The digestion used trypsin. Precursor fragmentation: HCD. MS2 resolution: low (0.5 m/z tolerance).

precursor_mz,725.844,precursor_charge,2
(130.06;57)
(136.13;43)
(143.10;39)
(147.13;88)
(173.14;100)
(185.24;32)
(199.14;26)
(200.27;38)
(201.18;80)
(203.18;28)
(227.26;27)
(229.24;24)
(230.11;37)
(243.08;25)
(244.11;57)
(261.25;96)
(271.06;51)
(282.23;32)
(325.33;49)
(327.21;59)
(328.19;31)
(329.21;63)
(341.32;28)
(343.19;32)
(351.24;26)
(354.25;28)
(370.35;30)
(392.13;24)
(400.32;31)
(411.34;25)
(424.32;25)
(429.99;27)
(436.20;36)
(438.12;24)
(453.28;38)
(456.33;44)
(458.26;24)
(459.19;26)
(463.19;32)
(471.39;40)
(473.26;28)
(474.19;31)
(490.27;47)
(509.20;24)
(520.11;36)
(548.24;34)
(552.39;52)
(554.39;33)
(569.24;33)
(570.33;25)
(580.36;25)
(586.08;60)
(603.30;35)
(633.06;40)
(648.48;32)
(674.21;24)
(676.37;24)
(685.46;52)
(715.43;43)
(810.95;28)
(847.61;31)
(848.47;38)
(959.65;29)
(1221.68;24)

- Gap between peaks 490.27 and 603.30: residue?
  Gap of 113.03 observed, consistent with residue mass 113.08 for leucine or isoleucine (L/I).

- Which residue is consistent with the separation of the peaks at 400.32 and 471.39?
  The difference is 71.07, which corresponds to alanine (A), residue mass 71.04.

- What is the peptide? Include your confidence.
  TVQAAVDYIDNNQ - firm, 99%

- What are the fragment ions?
  147.13 → y1
261.25 → y2
490.27 → y4
603.30 → y5
201.18 → b2
329.21 → b3
400.32 → b4
471.39 → b5
685.46 → b7
848.47 → b8
243.08 → y2-H2O
473.26 → y4-NH3
453.28 → b5-H2O
552.39 → b6-H2O
173.14 → a2
136.13 → immonium Y

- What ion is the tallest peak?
  The peak at m/z 173.14 is the ion a2, which here means the first 2 residues (TV), charge 1+, minus CO.

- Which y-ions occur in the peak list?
  y1, y2, y4 and y5.

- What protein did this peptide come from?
  Acyl carrier protein (acpP, Q9RT27), residues 64 to 76.